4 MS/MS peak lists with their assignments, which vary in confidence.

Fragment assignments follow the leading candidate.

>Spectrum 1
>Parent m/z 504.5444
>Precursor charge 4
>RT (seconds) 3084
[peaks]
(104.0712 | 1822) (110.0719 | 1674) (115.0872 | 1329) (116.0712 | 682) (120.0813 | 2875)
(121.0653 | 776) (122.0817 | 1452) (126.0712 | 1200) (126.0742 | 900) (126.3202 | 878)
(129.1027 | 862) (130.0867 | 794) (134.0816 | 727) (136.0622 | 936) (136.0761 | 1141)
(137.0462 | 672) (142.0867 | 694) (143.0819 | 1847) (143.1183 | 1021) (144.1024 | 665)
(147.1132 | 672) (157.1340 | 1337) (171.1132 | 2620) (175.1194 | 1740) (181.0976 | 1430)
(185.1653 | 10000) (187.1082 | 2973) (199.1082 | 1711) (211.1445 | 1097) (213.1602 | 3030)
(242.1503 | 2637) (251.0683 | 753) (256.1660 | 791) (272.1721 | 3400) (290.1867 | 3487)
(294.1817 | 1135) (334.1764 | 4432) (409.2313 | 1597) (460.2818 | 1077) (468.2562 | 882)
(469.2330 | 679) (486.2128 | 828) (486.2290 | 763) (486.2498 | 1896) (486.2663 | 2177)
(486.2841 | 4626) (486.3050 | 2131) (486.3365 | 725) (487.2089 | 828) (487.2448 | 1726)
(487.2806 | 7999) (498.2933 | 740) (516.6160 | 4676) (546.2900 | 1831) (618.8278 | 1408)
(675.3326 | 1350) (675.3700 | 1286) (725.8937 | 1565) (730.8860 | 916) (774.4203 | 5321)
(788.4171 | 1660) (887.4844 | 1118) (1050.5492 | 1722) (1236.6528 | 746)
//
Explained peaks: 175.1194 = y1 +R, 272.1721 = y2 +P, 409.2313 = y3 +H, 546.2900 = y4 +H, 675.3326 = y5 +E, 788.4171 = y6 +L, 887.4844 = y7 +V, 1050.5492 = y8 +Y, 1236.6528 = y9 +K[+58.0055], 618.8278 = y9²⁺, 675.3700 = y10²⁺ +I, 725.8937 = y11²⁺ +T, 774.4203 = y12²⁺ +P, 516.6160 = y12³⁺, 213.1602 = b2 +IV, 185.1653 = a2, 242.1503 = int. VAA, 256.1660 = int. AAL, 498.2933 = int. PTIK[+58.0055], 110.0719 = imm(H), 136.0761 = imm(Y)
ID: IVAALPTIK[+58.0055]YVLEHHPR 0.75
Neutral mass: 2014.148 Da

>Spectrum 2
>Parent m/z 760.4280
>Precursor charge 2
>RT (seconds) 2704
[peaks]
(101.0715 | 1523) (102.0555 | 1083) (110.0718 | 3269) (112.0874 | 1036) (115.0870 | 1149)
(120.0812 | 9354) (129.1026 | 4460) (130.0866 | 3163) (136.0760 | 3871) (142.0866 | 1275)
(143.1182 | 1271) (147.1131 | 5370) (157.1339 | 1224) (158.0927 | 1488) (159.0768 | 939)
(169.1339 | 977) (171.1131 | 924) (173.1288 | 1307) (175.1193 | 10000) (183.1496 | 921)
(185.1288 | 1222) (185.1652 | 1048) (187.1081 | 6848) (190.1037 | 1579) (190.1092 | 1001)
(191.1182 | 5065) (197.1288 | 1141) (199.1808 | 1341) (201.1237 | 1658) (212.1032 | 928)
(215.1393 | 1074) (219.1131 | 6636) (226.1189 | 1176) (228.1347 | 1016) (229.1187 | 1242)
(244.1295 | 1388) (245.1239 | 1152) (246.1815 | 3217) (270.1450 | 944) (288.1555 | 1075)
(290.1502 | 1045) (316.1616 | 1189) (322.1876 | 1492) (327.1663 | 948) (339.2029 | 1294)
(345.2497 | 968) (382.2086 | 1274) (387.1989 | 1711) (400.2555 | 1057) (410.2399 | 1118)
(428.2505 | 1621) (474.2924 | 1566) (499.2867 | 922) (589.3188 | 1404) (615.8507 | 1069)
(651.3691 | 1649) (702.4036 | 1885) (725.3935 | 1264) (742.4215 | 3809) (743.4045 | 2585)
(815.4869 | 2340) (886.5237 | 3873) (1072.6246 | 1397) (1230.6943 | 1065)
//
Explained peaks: 147.1131 = y1 +K, 246.1815 = y2 +V, 345.2497 = y3 +V, 474.2924 = y4 +E, 589.3188 = y5 +D, 702.4036 = y6 +L, 815.4869 = y7 +L, 886.5237 = y8 +A, 1072.6246 = y9 +K[+58.0055], 1230.6943 = y11 +GT, 615.8507 = y11²⁺, 651.3691 = y12²⁺ +A, 219.1131 = b2 +FA, 290.1502 = b3 +A, 129.1026 = y1-H2O, 130.0866 = y1-NH3, 191.1182 = a2, 102.0555 = imm(E), 120.0812 = imm(F)
ID: FAAGTK[+58.0055]ALLDEVVK 0.75
Neutral mass: 1518.841 Da

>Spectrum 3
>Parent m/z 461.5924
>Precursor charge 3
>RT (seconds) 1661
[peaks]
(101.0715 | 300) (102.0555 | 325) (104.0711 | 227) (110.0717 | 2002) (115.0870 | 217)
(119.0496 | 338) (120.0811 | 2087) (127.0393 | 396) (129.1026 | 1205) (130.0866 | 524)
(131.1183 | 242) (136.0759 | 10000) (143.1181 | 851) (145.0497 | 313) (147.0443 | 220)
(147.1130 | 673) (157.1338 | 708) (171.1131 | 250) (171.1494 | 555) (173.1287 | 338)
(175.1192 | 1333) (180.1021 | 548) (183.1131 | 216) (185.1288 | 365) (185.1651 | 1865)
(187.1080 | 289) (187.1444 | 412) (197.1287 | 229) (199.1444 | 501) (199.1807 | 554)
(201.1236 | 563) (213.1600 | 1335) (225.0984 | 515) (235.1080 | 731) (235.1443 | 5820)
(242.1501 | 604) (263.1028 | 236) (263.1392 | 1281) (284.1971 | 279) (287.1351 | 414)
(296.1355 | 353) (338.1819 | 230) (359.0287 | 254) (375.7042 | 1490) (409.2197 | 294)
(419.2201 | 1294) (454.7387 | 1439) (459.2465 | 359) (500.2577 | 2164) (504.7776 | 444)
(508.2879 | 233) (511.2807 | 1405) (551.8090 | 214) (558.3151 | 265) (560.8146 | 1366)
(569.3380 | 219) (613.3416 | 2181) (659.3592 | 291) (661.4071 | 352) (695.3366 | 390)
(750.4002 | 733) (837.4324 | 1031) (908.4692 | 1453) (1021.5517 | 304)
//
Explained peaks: 287.1351 = y3 +PNG, 500.2577 = y5 +GR, 613.3416 = y6 +L, 750.4002 = y7 +H, 375.7042 = y7²⁺, 837.4324 = y8 +S, 419.2201 = y8²⁺, 908.4692 = y9 +A, 454.7387 = y9²⁺, 1021.5517 = y10 +L, 511.2807 = y10²⁺, 560.8146 = y11²⁺ +V, 263.1392 = b2 +YV, 551.8090 = y11-H2O²⁺, 235.1443 = a2, 143.1181 = int. LG-CO, 157.1338 = int. LA-CO, 171.1131 = int. LG, 171.1494 = int. VV-CO, 185.1288 = int. LA, 185.1651 = int. VL-CO, 199.1444 = int. VV, 213.1600 = int. VL, 225.0984 = int. SH, 284.1971 = int. VLA, 296.1355 = int. ASH, 338.1819 = int. SHL, 409.2197 = int. LASH, 110.0717 = imm(H), 136.0759 = imm(Y)
ID: YVVLASHLGRPNG 0.99
Formula: C62H99N19O17; Cleavages seen: 8 of 12; Species: Saccharomyces cerevisiae; Neutral mass: 1381.755 Da

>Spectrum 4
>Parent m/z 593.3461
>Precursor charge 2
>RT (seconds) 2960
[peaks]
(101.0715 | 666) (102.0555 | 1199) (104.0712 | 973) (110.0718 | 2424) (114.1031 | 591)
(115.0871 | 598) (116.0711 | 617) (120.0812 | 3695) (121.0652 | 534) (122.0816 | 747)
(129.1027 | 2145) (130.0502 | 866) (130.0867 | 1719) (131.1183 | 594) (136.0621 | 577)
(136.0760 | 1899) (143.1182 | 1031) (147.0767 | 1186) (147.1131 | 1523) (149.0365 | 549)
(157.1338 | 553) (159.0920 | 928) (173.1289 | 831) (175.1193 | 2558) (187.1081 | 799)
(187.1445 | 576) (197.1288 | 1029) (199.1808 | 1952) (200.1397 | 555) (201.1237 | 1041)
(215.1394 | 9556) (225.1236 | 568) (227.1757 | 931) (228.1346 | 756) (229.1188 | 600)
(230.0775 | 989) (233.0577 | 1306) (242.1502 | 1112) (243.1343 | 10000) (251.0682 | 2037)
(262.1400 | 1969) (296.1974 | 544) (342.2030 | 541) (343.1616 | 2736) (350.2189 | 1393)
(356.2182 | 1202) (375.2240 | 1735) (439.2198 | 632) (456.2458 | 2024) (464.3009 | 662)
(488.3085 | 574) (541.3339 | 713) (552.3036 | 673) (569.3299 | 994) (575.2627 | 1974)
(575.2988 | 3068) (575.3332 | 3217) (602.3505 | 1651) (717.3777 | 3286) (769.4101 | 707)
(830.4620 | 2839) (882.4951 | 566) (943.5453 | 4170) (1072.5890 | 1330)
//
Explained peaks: 147.1131 = y1 +K, 262.1400 = y2 +D, 375.2240 = y3 +L, 488.3085 = y4 +L, 602.3505 = y5 +N, 717.3777 = y6 +D, 830.4620 = y7 +I, 943.5453 = y8 +L, 1072.5890 = y9 +Q[+0.9840], 243.1343 = b2 +IQ[+0.9840], 356.2182 = b3 +L, 129.1027 = y1-H2O, 130.0867 = y1-NH3, 225.1236 = b2-H2O, 215.1394 = a2, 199.1808 = int. LI-CO, 200.1397 = int. NL-CO, 201.1237 = int. ID-CO, 227.1757 = int. LI, 228.1346 = int. NL, 229.1188 = int. ID, 230.0775 = int. DN, 342.2030 = int. LID, 343.1616 = int. IDN, 456.2458 = int. LIDN
ID: IQ[+0.9840]LIDNLLDK 0.99
Formula: C53H92N12O18; Cleavages seen: 9 of 9; Species: Saccharomyces cerevisiae; Neutral mass: 1184.678 Da

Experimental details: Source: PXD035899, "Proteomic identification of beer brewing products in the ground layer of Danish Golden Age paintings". Canvas samples extracted in GuHCl/TCEP/CAA/Tris at 80°C, LysC then trypsin digestion, C18 stage-tip cleanup; nanoLC C18 77 min gradient, DDA on Q Exactive HF (pilot top12, main top10) or Q Exactive HF-X. Sample conditions: material: painting ground layer (canvas). Protease used: trypsin. Instrument = Q Exactive HF; fragmentation = HCD.